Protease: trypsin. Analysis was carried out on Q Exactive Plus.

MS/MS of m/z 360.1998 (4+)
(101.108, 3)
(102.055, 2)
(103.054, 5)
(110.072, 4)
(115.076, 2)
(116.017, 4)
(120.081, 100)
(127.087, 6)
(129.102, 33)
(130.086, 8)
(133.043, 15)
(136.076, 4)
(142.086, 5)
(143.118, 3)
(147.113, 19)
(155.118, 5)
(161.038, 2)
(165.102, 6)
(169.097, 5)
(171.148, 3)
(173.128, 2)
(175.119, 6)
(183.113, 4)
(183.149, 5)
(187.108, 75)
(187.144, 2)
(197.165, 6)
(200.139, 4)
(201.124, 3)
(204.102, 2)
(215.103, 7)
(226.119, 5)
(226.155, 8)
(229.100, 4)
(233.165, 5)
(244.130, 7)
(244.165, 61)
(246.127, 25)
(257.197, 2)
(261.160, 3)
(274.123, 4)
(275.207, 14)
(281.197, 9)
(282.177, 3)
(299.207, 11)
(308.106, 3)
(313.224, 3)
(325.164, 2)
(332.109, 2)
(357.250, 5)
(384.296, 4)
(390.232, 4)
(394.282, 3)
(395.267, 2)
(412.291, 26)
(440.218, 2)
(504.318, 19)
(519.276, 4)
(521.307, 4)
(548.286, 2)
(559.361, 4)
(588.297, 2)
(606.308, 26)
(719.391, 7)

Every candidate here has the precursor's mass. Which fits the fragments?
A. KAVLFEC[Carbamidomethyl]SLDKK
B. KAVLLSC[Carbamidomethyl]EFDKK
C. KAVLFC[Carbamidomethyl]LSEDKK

KAVLFC[Carbamidomethyl]LSEDKK, option C. Matches among the b and y ions: 8 for A, 6 for B and 11 for C.

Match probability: 0.99
What each peak is:
147.113,y1
275.207,y2
390.232,y3
519.276,y4
606.308,y5
440.218,y7++
200.139,b2
299.207,b3
412.291,b4
559.361,b5
719.391,b6
129.102,y1-H2O
130.086,y1-NH3
257.197,y2-H2O
187.108,y3-NH3++
588.297,y5-H2O
183.113,b2-NH3
281.197,b3-H2O
394.282,b4-H2O
395.267,b4-NH3
101.108,a1
384.296,a4
173.128,int LS-CO
201.124,int LS
233.165,int LF-CO
244.130,int DK
246.127,int C[Carbamidomethyl]L-CO
261.160,int LF
274.123,int C[Carbamidomethyl]L
308.106,int FC[Carbamidomethyl]
332.109,int SED
102.055,Imm-E
120.081,Imm-F
133.043,Imm-C(cam)